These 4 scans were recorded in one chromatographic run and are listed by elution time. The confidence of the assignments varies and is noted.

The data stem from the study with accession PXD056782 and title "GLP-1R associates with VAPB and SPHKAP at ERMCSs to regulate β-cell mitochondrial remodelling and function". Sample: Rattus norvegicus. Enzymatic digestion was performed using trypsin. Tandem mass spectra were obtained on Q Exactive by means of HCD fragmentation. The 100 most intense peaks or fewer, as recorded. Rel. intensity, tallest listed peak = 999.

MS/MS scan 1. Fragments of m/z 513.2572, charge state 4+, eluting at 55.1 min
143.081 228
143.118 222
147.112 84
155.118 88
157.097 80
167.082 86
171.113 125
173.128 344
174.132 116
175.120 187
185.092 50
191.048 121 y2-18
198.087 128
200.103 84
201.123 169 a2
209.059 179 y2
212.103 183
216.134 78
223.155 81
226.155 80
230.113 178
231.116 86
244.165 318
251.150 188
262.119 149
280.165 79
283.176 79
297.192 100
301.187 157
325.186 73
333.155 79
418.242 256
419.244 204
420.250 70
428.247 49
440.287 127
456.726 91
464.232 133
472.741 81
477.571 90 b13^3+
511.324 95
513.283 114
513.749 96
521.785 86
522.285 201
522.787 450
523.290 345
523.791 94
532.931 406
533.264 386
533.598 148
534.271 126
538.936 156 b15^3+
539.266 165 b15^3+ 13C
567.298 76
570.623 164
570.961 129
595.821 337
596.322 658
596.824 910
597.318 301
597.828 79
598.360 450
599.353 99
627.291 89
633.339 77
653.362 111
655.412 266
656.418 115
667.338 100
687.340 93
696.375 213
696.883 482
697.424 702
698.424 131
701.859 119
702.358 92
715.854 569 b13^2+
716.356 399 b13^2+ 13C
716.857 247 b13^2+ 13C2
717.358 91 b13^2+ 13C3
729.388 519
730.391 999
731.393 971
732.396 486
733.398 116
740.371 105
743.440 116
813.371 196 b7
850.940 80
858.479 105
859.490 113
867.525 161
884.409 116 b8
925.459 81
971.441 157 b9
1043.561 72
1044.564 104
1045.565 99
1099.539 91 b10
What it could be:
  VERPDSEASKPPHPSLLSC selected as M+1 (65%)
  anything else (35%)

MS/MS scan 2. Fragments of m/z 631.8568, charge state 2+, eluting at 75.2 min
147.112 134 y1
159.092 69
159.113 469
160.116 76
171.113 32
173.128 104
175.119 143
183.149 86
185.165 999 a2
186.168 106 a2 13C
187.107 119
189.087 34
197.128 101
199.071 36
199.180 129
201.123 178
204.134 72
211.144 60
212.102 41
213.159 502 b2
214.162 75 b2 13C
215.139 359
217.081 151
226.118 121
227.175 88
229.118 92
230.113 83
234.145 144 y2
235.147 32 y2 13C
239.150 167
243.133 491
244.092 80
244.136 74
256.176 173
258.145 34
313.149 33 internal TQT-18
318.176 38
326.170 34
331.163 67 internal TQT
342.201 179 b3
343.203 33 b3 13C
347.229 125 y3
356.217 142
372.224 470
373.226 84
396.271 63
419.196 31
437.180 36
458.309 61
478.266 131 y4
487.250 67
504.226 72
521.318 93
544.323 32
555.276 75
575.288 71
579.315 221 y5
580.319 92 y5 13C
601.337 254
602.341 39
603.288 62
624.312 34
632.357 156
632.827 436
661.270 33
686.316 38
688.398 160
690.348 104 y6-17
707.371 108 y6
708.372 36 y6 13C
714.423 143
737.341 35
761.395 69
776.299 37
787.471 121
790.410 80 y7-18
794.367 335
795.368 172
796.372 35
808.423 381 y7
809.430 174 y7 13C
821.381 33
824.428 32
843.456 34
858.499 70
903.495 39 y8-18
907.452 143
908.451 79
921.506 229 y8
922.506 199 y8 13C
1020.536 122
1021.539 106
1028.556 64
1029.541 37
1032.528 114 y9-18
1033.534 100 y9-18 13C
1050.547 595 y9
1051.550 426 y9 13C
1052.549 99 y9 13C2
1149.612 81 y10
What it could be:
  LVELTQTMLSK (99%)

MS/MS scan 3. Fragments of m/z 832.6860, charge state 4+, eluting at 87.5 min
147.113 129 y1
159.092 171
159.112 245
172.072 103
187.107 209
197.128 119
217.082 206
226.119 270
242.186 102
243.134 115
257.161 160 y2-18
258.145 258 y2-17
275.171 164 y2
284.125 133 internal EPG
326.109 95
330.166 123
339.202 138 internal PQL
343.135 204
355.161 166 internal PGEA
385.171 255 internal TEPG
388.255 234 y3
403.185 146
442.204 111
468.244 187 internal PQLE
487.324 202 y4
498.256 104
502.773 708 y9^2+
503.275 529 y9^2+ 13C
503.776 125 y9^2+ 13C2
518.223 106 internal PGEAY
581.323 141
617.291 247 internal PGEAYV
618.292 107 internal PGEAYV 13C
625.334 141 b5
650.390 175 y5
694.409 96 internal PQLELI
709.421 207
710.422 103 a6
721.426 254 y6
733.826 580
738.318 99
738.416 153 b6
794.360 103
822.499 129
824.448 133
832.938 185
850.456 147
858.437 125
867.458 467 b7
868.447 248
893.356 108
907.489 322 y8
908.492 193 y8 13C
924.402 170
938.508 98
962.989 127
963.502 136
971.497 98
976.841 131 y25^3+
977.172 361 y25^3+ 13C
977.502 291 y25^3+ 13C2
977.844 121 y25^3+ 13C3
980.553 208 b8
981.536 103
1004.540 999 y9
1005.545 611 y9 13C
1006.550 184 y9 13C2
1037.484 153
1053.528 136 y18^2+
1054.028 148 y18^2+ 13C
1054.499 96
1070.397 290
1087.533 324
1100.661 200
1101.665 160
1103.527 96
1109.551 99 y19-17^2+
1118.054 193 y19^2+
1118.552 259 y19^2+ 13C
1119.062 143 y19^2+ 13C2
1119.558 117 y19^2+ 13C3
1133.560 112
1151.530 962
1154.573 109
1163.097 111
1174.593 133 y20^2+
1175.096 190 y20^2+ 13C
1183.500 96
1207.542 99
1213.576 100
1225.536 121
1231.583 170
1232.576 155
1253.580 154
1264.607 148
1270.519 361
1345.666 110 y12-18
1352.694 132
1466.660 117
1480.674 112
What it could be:
  (carb)-DIKPQLELIEDEEKLKETEPGEAYVIQK (70%)
  anything else (30%)

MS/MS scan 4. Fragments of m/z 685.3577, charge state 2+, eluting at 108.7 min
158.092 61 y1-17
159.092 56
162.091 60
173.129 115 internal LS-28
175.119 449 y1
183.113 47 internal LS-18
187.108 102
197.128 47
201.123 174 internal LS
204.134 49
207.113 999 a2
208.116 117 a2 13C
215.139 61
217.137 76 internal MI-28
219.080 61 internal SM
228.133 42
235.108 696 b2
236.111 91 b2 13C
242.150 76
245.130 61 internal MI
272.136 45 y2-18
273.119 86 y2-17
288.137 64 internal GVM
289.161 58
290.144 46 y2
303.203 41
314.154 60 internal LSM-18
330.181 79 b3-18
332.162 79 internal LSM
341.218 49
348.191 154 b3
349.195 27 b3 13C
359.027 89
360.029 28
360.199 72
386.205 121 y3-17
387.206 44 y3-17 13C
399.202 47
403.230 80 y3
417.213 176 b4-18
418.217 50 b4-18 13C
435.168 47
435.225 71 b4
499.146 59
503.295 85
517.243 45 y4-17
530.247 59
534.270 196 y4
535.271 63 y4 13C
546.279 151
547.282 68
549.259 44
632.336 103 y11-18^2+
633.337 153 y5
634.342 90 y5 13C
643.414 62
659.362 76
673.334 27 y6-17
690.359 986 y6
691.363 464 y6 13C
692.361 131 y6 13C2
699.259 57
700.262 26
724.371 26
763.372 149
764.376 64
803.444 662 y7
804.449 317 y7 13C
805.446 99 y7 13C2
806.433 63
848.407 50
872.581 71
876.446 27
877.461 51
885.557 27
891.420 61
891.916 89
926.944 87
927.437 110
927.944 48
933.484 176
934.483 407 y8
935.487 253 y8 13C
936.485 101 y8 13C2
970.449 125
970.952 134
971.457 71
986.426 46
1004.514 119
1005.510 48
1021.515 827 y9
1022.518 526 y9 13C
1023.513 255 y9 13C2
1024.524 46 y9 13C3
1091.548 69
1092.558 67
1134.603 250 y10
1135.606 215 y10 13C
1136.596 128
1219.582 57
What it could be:
  SFLSMIGVMLDR selected as M+1 (99%)